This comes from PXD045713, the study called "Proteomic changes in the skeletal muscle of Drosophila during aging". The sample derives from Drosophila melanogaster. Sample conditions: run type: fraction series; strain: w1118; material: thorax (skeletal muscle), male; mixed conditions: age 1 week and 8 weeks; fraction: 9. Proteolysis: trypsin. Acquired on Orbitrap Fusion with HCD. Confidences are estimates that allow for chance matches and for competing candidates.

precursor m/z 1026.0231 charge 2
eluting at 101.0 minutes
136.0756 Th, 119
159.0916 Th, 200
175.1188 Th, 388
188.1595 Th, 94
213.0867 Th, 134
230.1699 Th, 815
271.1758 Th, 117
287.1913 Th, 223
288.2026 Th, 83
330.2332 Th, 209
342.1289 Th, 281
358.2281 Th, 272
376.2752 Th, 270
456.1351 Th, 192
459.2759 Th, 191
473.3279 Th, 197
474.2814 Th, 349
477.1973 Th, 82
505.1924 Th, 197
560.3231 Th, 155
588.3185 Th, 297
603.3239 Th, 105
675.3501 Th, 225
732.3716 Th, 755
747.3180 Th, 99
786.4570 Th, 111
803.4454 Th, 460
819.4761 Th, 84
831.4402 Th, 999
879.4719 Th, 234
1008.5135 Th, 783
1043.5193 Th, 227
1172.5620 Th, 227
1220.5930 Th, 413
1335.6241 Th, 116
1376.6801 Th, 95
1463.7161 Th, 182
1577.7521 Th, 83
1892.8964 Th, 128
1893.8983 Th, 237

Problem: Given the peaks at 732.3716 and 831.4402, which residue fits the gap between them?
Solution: Spacing 99.0686 -> valine (V), residue mass 99.0684.

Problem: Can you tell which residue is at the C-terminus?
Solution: That is arginine (R).

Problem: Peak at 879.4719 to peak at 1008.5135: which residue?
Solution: Here the gap is 129.0416, a match for glutamate (E) with its residue mass of 129.0426.

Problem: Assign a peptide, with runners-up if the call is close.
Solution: (tmt)-GATESGVPDEYIEWLR
Reliability: near certain

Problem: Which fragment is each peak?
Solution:
* 831.4402 = b7
* 230.1699 = intact tag
* 1008.5135 = y7
* 732.3716 = b6
* 803.4454 = a7
* 1220.5930 = y9
* 175.1188 = y1
* 474.2814 = y3
* 588.3185 = b4
* 342.1289 = PDE internal
* 358.2281 = b2
* 879.4719 = y6
* 1043.5193 = b9
* 1172.5620 = b10
* 675.3501 = b5
* 287.1913 = b1
* 330.2332 = a2
* 159.0916 = imm(W)
* 505.1924 = PDEY internal
* 459.2759 = b3
* 1463.7161 = y12
* 560.3231 = a4
* 213.0867 = PD internal
* 136.0756 = imm(Y)
* 271.1758 = y2-NH3
* 1335.6241 = b11
* 603.3239 = y4
* 747.3180 = PDEYIE internal
* 1376.6801 = y11
* 1577.7521 = b13
* 288.2026 = y2